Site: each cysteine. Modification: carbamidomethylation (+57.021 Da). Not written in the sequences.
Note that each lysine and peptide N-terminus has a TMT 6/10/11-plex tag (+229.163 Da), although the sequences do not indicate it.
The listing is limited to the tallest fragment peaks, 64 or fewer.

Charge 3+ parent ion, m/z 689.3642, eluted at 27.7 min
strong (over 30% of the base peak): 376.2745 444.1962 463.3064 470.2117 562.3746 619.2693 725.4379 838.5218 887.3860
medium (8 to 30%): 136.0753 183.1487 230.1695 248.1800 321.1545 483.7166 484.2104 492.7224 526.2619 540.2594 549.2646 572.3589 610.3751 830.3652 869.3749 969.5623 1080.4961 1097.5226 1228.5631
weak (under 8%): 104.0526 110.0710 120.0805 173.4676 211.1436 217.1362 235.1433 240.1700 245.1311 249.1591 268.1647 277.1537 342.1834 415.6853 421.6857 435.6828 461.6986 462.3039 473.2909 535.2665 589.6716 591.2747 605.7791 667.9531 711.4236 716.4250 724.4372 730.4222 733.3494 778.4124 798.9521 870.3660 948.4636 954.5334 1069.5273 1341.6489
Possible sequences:
1. DCNPNGPLMLYVSK (confidence 0.99)
Precursor mass error: -1.7 ppm; Matched intensity: 66%; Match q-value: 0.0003; Source protein: Elongation factor 2 (CTHT_0033570, G0S5T7); Stretches of unproven order: D1-N3, P4-N5, P7-L8
Annotation:
mz,ion
104.0526,immonium M
136.0753,immonium Y
183.1487,internal-PL-CO
211.1436,internal-PL
217.1362,internal-LM-CO
230.1695,whole tag
245.1311,internal-LM
249.1591,internal-LY-CO
268.1647,internal-GPL
277.1537,internal-LY
342.1834,internal-PLM
376.2745,y_1
463.3064,y_2
562.3746,y_3
591.2747,a_3
619.2693,b_3
725.4379,y_4
830.3652,b_5
838.5218,y_5
869.3749,b_6-H2O
870.3660,b_6-NH3
887.3860,b_6
969.5623,y_6
1069.5273,a_8
1080.4961,b_8-NH3
1097.5226,b_8
1228.5631,b_9
1341.6489,b_10

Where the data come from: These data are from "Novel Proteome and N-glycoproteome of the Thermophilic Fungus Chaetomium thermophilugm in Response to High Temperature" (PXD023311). The sample material stems from Thermochaetoides thermophila. The sample: strain: CGMCC 3.17990; material: mycelium; medium: CCM medium; time: 3 days growth; temperature: 30, 50 and 55 °C mixed in one TMT set; fraction: 12. Digestion protease: trypsin. MS/MS on Q Exactive Plus, fragmentation by HCD.